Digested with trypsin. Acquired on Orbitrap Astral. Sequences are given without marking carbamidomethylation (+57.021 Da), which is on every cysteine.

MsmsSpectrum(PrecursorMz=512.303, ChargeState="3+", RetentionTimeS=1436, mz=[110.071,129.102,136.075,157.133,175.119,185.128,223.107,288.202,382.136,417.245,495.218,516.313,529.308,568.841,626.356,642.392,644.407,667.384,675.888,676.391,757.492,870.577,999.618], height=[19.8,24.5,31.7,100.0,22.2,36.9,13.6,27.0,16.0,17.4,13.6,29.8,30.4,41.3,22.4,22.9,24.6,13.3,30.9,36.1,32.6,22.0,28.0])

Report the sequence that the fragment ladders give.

The precursor m/z of 512.303 at charge 3+ translates to a neutral mass of 1533.887 Da.

y ions in order from the C-terminus, measured from water plus a proton (19.018):
y1 175.119: +156.101 = R
y2 288.202: +113.083 = L/I
y3 417.245: +129.043 = E
y4 516.313: +99.068 = V
y5 644.407: +128.094 = K
y6 757.492: +113.085 = L/I
y7 870.577: +113.085 = L/I
y8 999.618: +129.041 = E
From the final y ion to the whole peptide (MH+): 535.28 = an unread stretch

Result: [gap 535.28]ELLKVELR, incomplete where a mass is shown. L = Leu or Ile.

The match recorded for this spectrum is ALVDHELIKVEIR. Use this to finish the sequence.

- ALVDH: calculated 535.275, observed 535.28
Total: 1533.888 Da calculated, 1533.887 Da from the precursor.

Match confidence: 0.99
Identified fragments:
m/z 157.13: a2+
m/z 568.84: y9++
m/z 185.13: b2+
m/z 676.39: y11++ isotope
m/z 757.49: y6+
m/z 675.89: y11++
m/z 516.31: y4+
m/z 999.62: y8+
m/z 288.20: y2+
m/z 644.41: y5+
m/z 626.36: y10++
m/z 175.12: y1+
m/z 870.58: y7+
m/z 110.07: imm H
m/z 417.25: y3+
m/z 382.14: internal-DHE
m/z 495.22: internal-DHEL